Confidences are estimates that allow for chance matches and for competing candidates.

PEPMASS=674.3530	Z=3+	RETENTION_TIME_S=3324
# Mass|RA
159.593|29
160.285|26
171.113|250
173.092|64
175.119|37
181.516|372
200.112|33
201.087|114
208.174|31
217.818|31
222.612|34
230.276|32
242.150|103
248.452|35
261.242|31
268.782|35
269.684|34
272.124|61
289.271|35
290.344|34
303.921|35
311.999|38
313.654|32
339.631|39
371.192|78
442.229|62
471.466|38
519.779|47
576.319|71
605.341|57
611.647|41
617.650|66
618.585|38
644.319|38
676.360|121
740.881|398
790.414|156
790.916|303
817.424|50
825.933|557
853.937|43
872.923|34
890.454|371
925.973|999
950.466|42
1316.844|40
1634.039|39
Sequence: AVAEAVEAEINRYPSFVR, very high, 99%
Modifications: none; Molecular formula: C90H141N25O28; Precursor error: -0.3 ppm; Intensity explained: 70%; Residues whose order the peaks leave open: A1-V2, A8-E9, N11-Y13, P14-V17
Peak labels:
ion	m/z
b2	171.11
int AE-CO	173.09
y1	175.12
int AE	201.09
b3	242.15
int AEA	272.12
b4	371.19
b5	442.23
y8++	519.78
y9++	576.32
y5	605.34
y16+++	617.65
y11++	676.36
y12++	740.88
y13++	790.41
y14-NH3++	817.42
y14++	825.93
y15++	890.45
y16++	925.97

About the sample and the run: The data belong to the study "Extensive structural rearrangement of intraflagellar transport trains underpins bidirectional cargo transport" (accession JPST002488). Sample origin: Chlamydomonas reinhardtii. Experimental condition: strain: CC-4422 (dhc1b-3, mt+); genotype: dhc1b-3 temperature-sensitive dynein-2 heavy chain mutant; material: cilia; treatment: 34 °C for 10 hours, in situ DSSO cross-linking; medium: Tris-acetate-phosphate (TAP); extract: DSSO cross-linked peptides, size exclusion chromatography fraction; fraction: SEC C4. The peptides result from digestion with trypsin. Instrument used: Orbitrap Eclipse.